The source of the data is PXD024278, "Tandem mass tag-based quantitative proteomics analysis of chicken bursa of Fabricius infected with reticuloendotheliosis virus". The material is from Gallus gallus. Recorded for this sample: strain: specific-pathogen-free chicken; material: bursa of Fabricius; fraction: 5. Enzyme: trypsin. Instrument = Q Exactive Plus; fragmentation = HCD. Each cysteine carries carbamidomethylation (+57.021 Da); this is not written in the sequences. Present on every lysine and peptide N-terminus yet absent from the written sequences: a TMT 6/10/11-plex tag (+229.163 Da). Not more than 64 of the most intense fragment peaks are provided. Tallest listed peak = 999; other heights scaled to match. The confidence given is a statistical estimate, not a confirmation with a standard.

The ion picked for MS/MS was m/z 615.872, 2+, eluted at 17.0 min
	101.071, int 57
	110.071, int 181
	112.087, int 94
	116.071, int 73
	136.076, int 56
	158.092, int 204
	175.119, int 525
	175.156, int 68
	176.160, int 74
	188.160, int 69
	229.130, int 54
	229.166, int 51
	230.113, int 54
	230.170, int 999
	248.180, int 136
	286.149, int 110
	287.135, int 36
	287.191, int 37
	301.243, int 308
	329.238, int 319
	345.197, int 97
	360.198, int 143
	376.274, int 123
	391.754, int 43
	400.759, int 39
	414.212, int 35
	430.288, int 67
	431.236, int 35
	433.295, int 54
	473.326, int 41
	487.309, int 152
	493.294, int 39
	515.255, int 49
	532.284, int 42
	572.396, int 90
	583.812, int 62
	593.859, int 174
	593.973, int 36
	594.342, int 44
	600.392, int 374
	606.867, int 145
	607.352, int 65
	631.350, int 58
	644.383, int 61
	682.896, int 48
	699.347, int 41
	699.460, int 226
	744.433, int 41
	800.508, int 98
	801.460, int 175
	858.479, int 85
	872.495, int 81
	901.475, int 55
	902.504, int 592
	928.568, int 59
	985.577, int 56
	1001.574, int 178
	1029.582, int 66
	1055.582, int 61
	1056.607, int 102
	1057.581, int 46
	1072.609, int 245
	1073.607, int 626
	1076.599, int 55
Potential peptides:
1. VTGIVTQGAR - near certain, 99%
Formula: C50[13C]4H96N15[15N]O16
Explained intensity: 60%
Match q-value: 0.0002
Organism: Gallus gallus
Measured neutral mass: 1229.729 Da
Residues the ladder does not order: none
Labelled peaks: 175.12 -> y1+, 431.24 -> y4+, 532.28 -> y5+, 631.35 -> y6+, 744.43 -> y7+, 801.46 -> y8+, 902.50 -> y9+, 329.24 -> b1+, 430.29 -> b2+, 487.31 -> b3+, 600.39 -> b4+, 699.46 -> b5+, 800.51 -> b6+, 928.57 -> b7+, 985.58 -> b8+, 158.09 -> y1-NH3+, 229.13 -> y2-NH3+, 286.15 -> y3-NH3+, 414.21 -> y4-NH3+, 515.26 -> y5-NH3+, 301.24 -> a1+, 572.40 -> a4+, 606.87 -> prec-H2O++, 607.35 -> prec-NH3++, 230.11 -> int. TQ, 287.14 -> int. TQG, 101.07 -> imm Q, 112.09 -> imm R-NH3, 230.17 -> whole tag